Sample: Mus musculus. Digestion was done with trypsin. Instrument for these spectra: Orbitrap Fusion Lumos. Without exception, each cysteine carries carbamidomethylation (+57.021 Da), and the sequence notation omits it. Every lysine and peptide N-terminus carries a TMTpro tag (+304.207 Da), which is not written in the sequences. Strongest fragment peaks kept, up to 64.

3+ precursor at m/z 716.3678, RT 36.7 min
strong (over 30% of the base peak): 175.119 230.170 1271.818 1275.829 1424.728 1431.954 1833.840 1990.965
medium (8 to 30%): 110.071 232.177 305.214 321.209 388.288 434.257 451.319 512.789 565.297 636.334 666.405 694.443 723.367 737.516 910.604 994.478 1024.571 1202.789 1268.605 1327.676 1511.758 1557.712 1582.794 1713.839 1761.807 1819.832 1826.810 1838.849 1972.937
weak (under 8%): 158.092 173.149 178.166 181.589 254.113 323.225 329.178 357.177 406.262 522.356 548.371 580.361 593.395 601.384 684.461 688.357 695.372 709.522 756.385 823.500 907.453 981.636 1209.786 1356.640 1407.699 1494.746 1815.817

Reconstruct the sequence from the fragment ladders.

The precursor at m/z 716.3678, charge 3+, has a neutral mass of 2146.082 Da.

Here is the y series, read from the C-terminus and starting from water plus a proton (19.018):
y1 175.119: +156.101 = R
y? 823.500: +648.381 = a gap (residues unknown)
y? 1024.571: +201.071 = a gap that could be N + S
y? 1327.676: +303.105 = a gap (residues unknown)
y? 1424.728: +97.052 = P
y? 1511.758: +87.030 = S
y? 1582.794: +71.036 = A
y? 1713.839: +131.045 = M
Step from the last y ion to MH+: 433.25 = E with the terminal +304.21

b series read N-terminus first; origin at a proton (1.007):
b1 434.257: +433.250 = E with the terminal +304.21
b2 565.297: +131.040 = M
b3 636.334: +71.037 = A
b4 723.367: +87.033 = S
b6 907.453: +184.086 = a gap that could be P + S
b7 994.478: +87.025 = S

b 907.453 plus y 1327.676 differs from the neutral mass plus two protons by 87.03 = S
b 994.478 plus y 1024.571 differs from the neutral mass plus two protons by 129.05 = E

Combined: EMASPSSE{201.071}{648.381}R. These steps give only the mass of each gap.

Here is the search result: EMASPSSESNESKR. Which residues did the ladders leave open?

201.071: SN, 201.075 by calculation
648.381: ESK[TMTpro], 648.377 by calculation
Peptide mass: 2146.082 Da (calculated).

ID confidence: 99%
Ions assigned: [(158.092, "y1-17"), (175.119, "y1"), (305.214, "whole tag"), (406.262, "a1"), (434.257, "b1"), (512.789, "y6^2"), (565.297, "b2"), (636.334, "b3"), (695.372, "a4"), (723.367, "b4"), (756.385, "y11^2"), (823.500, "y4"), (907.453, "b6"), (994.478, "b7"), (1024.571, "y6"), (1327.676, "y9"), (1407.699, "y10-17"), (1424.728, "y10"), (1494.746, "y11-17"), (1511.758, "y11"), (1582.794, "y12"), (1713.839, "y13")]